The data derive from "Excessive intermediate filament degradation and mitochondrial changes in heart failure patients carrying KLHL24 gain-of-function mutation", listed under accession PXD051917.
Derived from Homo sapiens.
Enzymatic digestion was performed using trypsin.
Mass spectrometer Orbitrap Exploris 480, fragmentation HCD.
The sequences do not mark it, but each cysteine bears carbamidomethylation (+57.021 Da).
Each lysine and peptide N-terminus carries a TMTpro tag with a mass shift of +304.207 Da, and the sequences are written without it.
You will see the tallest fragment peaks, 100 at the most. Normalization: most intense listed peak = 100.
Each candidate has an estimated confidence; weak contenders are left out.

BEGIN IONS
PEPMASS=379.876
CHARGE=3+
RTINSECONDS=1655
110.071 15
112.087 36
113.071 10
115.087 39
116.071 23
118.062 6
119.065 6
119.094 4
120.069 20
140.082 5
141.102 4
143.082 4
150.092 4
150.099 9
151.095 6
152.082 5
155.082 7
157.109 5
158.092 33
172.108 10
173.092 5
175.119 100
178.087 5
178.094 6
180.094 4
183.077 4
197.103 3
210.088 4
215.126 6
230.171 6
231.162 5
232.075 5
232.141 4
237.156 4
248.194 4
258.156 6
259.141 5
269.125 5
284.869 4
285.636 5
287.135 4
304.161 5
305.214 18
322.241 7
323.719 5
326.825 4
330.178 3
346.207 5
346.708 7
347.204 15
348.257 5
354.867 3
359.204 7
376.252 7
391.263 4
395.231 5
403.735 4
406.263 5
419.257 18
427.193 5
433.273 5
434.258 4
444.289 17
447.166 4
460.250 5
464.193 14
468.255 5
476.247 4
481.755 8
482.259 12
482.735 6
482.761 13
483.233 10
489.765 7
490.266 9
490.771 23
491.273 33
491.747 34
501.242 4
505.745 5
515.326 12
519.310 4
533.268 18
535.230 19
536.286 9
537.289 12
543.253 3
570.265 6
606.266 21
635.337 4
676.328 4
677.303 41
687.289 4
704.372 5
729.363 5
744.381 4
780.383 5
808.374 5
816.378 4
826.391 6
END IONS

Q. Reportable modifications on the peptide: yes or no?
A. No, none.

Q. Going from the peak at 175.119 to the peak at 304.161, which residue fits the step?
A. Observed 129.042, residue mass 129.043, matched to glutamate (E).

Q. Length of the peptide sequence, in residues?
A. 7 residues long.

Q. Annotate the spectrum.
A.
  175.119 y1
  304.161 y2
  464.193 y3
  535.230 y4
  606.266 y5
  677.303 y6
  231.162 b1^2+
  482.259 b6^2+
  157.109 y1-H2O
  158.092 y1-NH3
  287.135 y2-NH3
  447.166 y3-NH3
  515.326 b2-NH3
  112.087 imm R-NH3
  305.214 whole tag
  482.761 b6^2+ 13C

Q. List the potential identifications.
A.
#1 RAAACER (0.99)

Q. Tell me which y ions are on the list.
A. y1, y2, y3, y4, y5 and y6.

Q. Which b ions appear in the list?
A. b1 and b6.

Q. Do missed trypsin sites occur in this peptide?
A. 1, on the C-terminal side of R1.